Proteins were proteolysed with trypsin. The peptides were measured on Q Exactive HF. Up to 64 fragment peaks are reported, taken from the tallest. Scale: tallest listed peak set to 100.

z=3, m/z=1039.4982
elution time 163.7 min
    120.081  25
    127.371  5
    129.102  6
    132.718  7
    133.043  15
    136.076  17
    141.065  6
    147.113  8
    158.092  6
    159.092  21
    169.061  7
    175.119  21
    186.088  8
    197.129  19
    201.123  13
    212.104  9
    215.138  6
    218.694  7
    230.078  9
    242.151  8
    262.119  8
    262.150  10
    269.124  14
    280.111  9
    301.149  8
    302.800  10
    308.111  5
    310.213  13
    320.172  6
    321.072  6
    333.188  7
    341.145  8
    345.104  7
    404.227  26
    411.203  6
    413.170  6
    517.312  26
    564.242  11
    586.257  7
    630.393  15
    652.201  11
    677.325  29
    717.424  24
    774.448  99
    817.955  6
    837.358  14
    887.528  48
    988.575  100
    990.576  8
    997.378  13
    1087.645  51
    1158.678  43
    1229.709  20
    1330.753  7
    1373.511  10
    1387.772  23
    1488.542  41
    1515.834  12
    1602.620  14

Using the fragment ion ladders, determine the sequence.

Converting the precursor at m/z 1039.4982 (3+) to neutral mass gives 3115.473 Da.

The y series is read from the C-terminus and starts from water plus a proton (19.018):
y1 175.119: +156.101 = R
y2 262.150: +87.031 = S
y3 333.188: +71.038 = A
y4 404.227: +71.039 = A
y5 517.312: +113.085 = L/I
y6 630.393: +113.081 = L/I
y7 717.424: +87.031 = S
y8 774.448: +57.024 = G
y9 887.528: +113.080 = L/I
y10 988.575: +101.047 = T
y11 1087.645: +99.070 = V
y12 1158.678: +71.033 = A
y13 1229.709: +71.031 = A
y14 1330.753: +101.044 = T
y15 1387.772: +57.019 = G
y16 1515.834: +128.062 = Q
Step from the last y ion to MH+: 1600.65 = a gap (residues unknown)

The b ladder begins at 1.007 (a proton) and is read from the N-terminus:
b2 320.172: +319.165 = maybe R + Y; order not shown
b4 564.242: +244.070 = maybe D + E, or M(+15.99) + P; order not shown
b5 677.325: +113.083 = L/I
b6 837.358: +160.033 = C(+57.02)
b7 997.378: +160.020 = C(+57.02)
b ion 1373.511: +376.133 = a gap (residues unknown)
b ion 1488.542: +115.031 = D

From b 1488.542, y 1515.834 and the neutral mass: 113.11 = L/I

Partial sequence: <gap 319.165><gap 244.070>LC(cam)C(cam)<gap 376.133>DLQGTAAVTLGSLLAASR. L = Leu or Ile.

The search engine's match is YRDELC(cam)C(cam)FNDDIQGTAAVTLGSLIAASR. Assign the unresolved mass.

319.165 = YR (calculated 319.164)
244.070 = DE (calculated 244.070)
376.133 = FND (calculated 376.138)
The whole peptide comes to 3115.470 Da, against 3115.473 measured.

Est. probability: 0.99
Matched peaks: y10 at 988.575, y8 at 774.448, y11 at 1087.645, y9 at 887.528, y12 at 1158.678, b11 at 1488.542, b5 at 677.325, y4 at 404.227, y5 at 517.312, immonium F at 120.081, y7 at 717.424, y15 at 1387.772, y1 at 175.119, y13 at 1229.709, int(TL-H2O) at 197.129, immonium Y at 136.076, y6 at 630.393, immonium C(cam) at 133.043, b6 at 837.358, int(VT) at 201.123, b7 at 997.378, y16 at 1515.834, b4 at 564.242, b10 at 1373.511, y2 at 262.150, int(ND) at 230.078, int(IQ) at 242.151, int(QG) at 186.088, int(FN) at 262.119, int(GTAA) at 301.149, y14 at 1330.753, int(NDD) at 345.104, y3 at 333.188, y1-NH3 at 158.092, b2 at 320.172, int(TL) at 215.138